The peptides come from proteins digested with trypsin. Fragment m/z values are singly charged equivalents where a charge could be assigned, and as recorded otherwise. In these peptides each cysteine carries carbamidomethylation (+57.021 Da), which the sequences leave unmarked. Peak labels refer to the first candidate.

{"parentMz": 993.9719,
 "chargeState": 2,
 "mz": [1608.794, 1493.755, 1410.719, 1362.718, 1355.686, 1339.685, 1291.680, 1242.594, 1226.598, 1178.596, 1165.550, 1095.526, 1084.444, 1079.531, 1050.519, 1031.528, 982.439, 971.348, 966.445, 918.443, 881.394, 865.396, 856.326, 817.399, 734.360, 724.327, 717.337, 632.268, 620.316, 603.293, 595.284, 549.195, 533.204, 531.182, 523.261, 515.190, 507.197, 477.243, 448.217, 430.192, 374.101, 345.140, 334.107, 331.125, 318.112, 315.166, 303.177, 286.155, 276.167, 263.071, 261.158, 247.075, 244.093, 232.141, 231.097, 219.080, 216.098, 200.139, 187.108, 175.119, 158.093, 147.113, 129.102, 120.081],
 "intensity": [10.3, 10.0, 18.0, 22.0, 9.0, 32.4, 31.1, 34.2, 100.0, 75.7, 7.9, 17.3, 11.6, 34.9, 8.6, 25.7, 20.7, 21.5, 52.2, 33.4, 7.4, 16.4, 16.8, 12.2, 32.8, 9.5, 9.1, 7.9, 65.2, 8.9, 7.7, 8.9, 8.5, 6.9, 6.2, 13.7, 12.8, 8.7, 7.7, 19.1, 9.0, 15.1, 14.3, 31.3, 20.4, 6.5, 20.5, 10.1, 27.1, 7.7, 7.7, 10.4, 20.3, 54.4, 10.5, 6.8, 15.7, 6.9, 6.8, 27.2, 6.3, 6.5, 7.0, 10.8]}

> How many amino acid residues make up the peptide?
Its length is 18 residues.

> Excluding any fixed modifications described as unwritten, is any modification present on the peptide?
Yes. Modification(s): oxidation on M5.

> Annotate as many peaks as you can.
175.12 y1, 232.14 y2, 303.18 y3, 523.26 y5, 620.32 y6, 734.36 y7, 865.40 y8, 966.45 y9, 1079.53 y10, 1226.60 y11, 1339.69 y12, 1410.72 y13, 187.11 b2, 315.17 b3, 430.19 b4, 158.09 y1-NH3, 603.29 y6-NH3, 717.34 y7-NH3, 1493.76 y14-CH4SO, 216.10 internal-SQ, 219.08 internal-M[Oxidation]A, 244.09 internal-QD, 261.16 internal-IF, 263.07 internal-DM[Oxidation], 331.13 internal-SQD, 334.11 internal-DM[Oxidation]A, 120.08 imm F

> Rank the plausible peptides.
* VSQDM[Oxidation]AIFITMNPGYAGR (prob. 99%)